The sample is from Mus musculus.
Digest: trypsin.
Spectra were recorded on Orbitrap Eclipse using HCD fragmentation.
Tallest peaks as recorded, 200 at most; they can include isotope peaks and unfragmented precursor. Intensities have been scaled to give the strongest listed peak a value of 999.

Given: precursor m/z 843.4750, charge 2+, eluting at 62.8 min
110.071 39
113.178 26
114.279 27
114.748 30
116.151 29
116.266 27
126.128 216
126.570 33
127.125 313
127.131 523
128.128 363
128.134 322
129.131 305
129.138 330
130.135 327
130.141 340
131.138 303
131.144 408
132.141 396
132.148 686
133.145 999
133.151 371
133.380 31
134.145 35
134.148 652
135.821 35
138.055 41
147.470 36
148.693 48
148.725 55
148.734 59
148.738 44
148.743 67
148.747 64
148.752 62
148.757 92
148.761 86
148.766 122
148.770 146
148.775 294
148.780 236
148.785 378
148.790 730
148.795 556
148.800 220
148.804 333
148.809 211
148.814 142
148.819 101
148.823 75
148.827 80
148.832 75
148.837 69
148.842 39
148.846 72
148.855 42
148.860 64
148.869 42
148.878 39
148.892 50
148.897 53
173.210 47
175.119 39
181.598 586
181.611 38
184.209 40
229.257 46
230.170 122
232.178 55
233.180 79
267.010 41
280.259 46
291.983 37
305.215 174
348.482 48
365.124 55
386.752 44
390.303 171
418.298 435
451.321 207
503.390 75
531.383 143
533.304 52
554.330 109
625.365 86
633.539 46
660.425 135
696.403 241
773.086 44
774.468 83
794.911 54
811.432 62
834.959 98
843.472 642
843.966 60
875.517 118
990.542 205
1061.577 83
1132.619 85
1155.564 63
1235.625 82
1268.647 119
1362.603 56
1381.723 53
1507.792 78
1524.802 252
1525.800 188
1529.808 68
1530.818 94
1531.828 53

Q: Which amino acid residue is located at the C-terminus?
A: Lysine, symbol K.

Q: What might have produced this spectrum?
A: (tmtpro)-LIENTDAACK(tmtpro)
P(correct): 0.99

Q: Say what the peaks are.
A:
133.145	reporter
132.148	reporter
134.148	reporter
843.472	parent^2+
127.131	reporter
418.298	b1
131.144	reporter
132.141	reporter
133.151	reporter
128.128	reporter
130.141	reporter
129.138	reporter
130.135	reporter
128.134	reporter
127.125	reporter
129.131	reporter
131.138	reporter
696.403	y4
126.128	reporter
451.321	y1
990.542	b6
305.215	whole tag
390.303	a1
531.383	b2
660.425	b3
1268.647	y9
875.517	b5
554.330	y2
834.959	parent-NH3^2+
625.365	y3
1132.619	b8
1061.577	b7
774.468	b4
1235.625	b9
503.390	a2
1155.564	y8
811.432	y5
843.966	parent^2+ M+1
134.145	reporter

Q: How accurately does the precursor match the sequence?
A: The mass error is +2.3 ppm, as the calculated m/z is 843.4730.

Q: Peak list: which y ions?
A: y1, y2, y3, y4, y5, y8 and y9.

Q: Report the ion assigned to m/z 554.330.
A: At m/z 554.330 the ion is y2, which denotes the last 2 residues (CK), charge 1+.

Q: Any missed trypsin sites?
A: No site was missed.